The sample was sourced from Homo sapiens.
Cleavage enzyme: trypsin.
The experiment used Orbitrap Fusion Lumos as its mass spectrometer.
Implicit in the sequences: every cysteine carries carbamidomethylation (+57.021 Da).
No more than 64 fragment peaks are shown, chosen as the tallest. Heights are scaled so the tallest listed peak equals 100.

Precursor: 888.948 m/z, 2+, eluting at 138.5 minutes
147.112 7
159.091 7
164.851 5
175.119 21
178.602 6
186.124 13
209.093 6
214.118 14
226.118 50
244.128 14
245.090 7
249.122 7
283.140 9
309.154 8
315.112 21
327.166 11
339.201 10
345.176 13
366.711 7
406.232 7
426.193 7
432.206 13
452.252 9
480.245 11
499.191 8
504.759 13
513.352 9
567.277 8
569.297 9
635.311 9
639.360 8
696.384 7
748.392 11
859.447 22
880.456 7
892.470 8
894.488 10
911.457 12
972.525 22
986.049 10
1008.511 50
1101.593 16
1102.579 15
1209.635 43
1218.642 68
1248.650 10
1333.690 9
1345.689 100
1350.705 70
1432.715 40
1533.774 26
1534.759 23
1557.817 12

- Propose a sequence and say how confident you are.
  DKTSPFELYQFFVR
Assignment confidence: high

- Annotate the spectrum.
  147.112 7 none
159.091 7 none
164.851 5 none
175.119 21 y1
178.602 6 none
186.124 13 none
209.093 6 none
214.118 14 none
226.118 50 b2-H2O
244.128 14 b2
245.090 7 none
249.122 7 none
283.140 9 none
309.154 8 none
315.112 21 none
327.166 11 b3-H2O
339.201 10 none
345.176 13 b3
366.711 7 none
406.232 7 none
426.193 7 none
432.206 13 b4
452.252 9 none
480.245 11 none
499.191 8 none
504.759 13 none
513.352 9 none
567.277 8 none
569.297 9 none
635.311 9 none
639.360 8 none
696.384 7 y5
748.392 11 none
859.447 22 y6
880.456 7 none
892.470 8 none
894.488 10 none
911.457 12 none
972.525 22 y7
986.049 10 none
1008.511 50 none
1101.593 16 y8
1102.579 15 none
1209.635 43 none
1218.642 68 none
1248.650 10 y9
1333.690 9 none
1345.689 100 y10
1350.705 70 none
1432.715 40 y11
1533.774 26 y12
1534.759 23 none
1557.817 12 none

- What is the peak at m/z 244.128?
  That's b2 at m/z 244.128, in other words the first 2 residues (DK), charge 1+.

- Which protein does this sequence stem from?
  Tyrosine--tRNA ligase, mitochondrial (YARS2, Q9Y2Z4), residues 295 to 308.